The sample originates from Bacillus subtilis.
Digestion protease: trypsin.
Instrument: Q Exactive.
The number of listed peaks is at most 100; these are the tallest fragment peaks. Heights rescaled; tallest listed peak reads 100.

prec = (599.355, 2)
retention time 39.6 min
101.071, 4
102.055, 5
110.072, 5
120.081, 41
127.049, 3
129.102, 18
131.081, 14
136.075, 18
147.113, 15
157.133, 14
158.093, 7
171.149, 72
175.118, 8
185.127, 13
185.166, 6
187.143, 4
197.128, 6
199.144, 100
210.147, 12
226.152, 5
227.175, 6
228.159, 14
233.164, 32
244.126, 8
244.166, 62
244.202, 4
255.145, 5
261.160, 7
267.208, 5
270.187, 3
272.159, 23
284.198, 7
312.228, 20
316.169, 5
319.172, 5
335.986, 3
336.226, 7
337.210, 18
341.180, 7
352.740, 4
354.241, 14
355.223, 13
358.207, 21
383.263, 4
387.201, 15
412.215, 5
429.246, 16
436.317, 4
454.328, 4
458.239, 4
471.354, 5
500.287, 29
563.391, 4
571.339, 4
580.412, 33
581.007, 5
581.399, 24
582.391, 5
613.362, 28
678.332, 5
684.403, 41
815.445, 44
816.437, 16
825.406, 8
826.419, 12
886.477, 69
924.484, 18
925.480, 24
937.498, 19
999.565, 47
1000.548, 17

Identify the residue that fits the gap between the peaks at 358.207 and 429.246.
The distance between the peaks is 71.039, which fits the residue mass of alanine (A), 71.037.

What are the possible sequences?
VVIAMALAANPK
Certainty: 99%

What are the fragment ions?
147.113  y1
244.166  y2
358.207  y3
429.246  y4
500.287  y5
613.362  y6
684.403  y7
815.445  y8
886.477  y9
999.565  y10
199.144  b2
312.228  b3
383.263  b4
129.102  y1-H2O
341.180  y3-NH3
412.215  y4-NH3
171.149  a2
157.133  int. IA-CO
185.127  int. IA
284.198  int. VIA
316.169  int. IAM